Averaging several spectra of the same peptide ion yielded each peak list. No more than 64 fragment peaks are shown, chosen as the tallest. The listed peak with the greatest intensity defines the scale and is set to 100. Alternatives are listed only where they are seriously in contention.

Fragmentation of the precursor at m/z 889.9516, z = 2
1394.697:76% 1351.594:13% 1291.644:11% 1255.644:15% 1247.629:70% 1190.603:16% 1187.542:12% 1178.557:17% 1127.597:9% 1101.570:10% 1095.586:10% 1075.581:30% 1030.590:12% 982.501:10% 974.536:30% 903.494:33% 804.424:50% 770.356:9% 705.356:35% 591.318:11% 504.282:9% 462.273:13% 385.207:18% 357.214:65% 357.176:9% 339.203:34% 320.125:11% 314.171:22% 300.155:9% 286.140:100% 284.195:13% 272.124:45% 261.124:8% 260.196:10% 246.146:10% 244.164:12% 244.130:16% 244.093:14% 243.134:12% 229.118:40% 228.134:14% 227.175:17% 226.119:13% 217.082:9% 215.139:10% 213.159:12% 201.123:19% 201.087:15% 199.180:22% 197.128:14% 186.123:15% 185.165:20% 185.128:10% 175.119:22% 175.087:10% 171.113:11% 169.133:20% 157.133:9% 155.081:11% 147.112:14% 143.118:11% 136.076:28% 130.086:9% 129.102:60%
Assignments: 129.102: y1-H2O | 130.086: y1-NH3 | 143.118: int. AV-CO | 147.112: y1 | 171.113: int. AV | 201.123: a2 | 217.082: int. DT | 229.118: b2 | 244.093: int. NE | 272.124: int. DGV | 286.140: b3 | 320.125: int. FGD | 357.214: a4 | 385.207: b4 | 462.273: y3 | 591.318: y4 | 705.356: y5 | 804.424: y6 | 903.494: y7 | 974.536: y8 | 1075.581: y9 | 1190.603: y10 | 1247.629: y11 | 1394.697: y12
Candidate peptides: {"IDGVFGDTAVVNEWL(ox)K": "99%"}
Molecular formula: C81H123N19O26
Intensity explained: 59%
Protein's organism: Escherichia coli
Order not fixed by the main ion series: I1-D2, W14-L15

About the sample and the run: Taxonomy: Escherichia coli. MS/MS fragmentation: HCD.